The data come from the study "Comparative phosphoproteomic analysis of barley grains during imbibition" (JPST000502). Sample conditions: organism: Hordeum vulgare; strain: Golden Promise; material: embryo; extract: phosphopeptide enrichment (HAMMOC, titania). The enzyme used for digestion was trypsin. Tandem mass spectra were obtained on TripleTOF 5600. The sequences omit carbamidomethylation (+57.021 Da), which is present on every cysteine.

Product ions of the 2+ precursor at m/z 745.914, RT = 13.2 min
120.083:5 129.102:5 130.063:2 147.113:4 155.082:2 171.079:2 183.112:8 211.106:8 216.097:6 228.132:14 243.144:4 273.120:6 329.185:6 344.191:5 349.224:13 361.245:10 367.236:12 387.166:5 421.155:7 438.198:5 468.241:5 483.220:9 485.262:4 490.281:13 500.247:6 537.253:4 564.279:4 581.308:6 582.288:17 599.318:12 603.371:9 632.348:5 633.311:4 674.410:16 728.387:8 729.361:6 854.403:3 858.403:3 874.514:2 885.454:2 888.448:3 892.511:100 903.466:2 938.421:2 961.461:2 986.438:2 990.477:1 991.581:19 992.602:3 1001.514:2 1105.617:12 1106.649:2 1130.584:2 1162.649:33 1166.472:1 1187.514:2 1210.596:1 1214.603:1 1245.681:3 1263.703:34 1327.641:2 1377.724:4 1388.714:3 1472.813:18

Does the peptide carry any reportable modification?
Modifications to report: none.

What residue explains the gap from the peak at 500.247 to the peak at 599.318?
Observed 99.071, residue mass 99.068, matched to valine (V).

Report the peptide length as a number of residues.
The peptide is 14 residues long.

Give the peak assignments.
{"immonium F": 120.083, "y1-H2O+": 129.102, "y1+": 147.113, "b2-NH3+": 211.106, "internal NT": 216.097, "b2+": 228.132, "internal NTG": 273.120, "b3+": 329.185, "y3+": 361.245, "b5-NH3+": 483.220, "y4+": 490.281, "b5+": 500.247, "b6-H2O+": 581.308, "b6-NH3+": 582.288, "b6+": 599.318, "y5+": 603.371, "y12++": 632.348, "y6+": 674.410, "b7-H2O+": 728.387, "b7-NH3+": 729.361, "y8-H2O+": 874.514, "b9+": 888.448, "y8+": 892.511, "y9+": 991.581, "y10+": 1105.617, "b11+": 1130.584, "y11+": 1162.649, "b12-NH3+": 1214.603, "y12-H2O+": 1245.681, "y12+": 1263.703, "y13+": 1377.724}

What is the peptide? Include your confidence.
LNTGNVFAALETLK (0.99)